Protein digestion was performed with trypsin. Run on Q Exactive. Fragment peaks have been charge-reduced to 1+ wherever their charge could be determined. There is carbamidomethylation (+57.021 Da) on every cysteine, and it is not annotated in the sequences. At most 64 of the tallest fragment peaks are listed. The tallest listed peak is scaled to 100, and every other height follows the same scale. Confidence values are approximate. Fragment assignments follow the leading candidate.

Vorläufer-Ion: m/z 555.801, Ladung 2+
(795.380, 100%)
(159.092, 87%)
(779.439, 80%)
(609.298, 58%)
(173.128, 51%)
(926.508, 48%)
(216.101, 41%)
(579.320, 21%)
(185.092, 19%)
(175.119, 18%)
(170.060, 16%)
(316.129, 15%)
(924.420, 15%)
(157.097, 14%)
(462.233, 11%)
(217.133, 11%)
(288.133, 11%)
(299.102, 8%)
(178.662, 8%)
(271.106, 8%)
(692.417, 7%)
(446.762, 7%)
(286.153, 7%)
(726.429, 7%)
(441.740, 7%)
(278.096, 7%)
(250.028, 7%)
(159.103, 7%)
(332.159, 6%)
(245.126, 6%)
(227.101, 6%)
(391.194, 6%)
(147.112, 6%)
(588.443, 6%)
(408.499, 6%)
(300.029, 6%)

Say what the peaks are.
157.097	a2
175.119	y1
185.092	b2
286.153	y2-NH3
332.159	b3
579.320	y4
692.417	y5
779.439	y6
926.508	y7

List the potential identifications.
SPFSLLYQR
Chance of being right: 99%
Also possible: none

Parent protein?
Cell division cycle protein 23 homolog (mat-3, Q19294), residues 214 to 222.